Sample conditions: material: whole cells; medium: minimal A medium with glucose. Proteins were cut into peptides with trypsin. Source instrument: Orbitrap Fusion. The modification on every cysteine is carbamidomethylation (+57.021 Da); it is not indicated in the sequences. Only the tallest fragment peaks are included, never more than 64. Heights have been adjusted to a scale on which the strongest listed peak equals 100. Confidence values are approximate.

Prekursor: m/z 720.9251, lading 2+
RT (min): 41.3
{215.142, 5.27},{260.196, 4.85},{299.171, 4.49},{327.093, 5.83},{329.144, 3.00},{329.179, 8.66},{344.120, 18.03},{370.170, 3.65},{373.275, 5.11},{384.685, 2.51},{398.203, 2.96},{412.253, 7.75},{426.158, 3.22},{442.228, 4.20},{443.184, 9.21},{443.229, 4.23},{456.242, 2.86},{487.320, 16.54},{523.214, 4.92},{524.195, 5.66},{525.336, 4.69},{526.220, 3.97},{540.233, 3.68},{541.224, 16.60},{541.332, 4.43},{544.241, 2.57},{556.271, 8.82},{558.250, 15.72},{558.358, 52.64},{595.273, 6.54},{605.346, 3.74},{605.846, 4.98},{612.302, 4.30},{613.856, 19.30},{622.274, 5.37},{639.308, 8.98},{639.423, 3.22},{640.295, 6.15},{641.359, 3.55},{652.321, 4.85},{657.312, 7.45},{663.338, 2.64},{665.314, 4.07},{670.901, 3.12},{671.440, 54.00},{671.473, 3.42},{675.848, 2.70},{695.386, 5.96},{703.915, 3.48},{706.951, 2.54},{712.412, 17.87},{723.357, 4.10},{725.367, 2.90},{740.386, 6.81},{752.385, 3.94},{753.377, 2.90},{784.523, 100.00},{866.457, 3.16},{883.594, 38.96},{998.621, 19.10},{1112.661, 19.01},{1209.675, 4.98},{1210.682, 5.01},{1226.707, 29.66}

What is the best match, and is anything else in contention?
TINNDVLLANIIK
Probability: 99%

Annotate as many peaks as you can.
ion	m/z
b2+	215.142
y2+	260.196
internal LAN	299.171
internal NDV	329.144
b3+	329.179
internal NND	344.120
y3+	373.275
internal LLAN	412.253
internal NDVL	442.228
internal NNDV	443.184
b4+	443.229
y4+	487.320
b5-H2O+	540.233
b5-NH3+	541.224
y5-NH3+	541.332
b5+	558.250
y5+	558.358
y11-NH3++	605.346
y11-NH3++ 13C	605.846
y11++	613.856
b6-H2O+	639.308
b6-NH3+	640.295
b6+	657.312
y6+	671.440
precursor-NH3++	712.412
b7-H2O+	752.385
b7-NH3+	753.377
y7+	784.523
b8-NH3+	866.457
y8+	883.594
y9+	998.621
y10+	1112.661
y11-NH3+	1209.675
y11-NH3+ 13C	1210.682
y11+	1226.707

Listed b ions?
b2, b3, b4, b5 and b6.

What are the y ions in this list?
y2, y3, y4, y5, y6, y7, y8, y9, y10 and y11.